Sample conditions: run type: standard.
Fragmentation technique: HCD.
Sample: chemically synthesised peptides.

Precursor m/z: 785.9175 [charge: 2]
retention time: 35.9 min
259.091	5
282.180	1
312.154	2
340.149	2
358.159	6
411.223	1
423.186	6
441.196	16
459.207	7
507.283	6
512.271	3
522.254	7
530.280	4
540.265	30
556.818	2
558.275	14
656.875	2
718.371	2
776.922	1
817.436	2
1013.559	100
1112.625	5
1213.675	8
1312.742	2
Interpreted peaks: y10 1013.559, b5-H2O 540.265, b4-H2O 441.196, b5 558.275, y12 1213.675, b4 459.207, b3 358.159, y10++ 507.283, b2 259.091, y11 1112.625, a5 530.280, y7 718.371, b3-H2O 340.149, y13++ 656.875, y8 817.436, y13 1312.742, y11++ 556.818
First choice: EEVTVPVVQEGSAVK
Reliability: 90%
PTMs: none
Matched intensity: 91%
Backbone bonds with an ion: 6 of 14
Order taken from the database: P6-V7, Q9-K15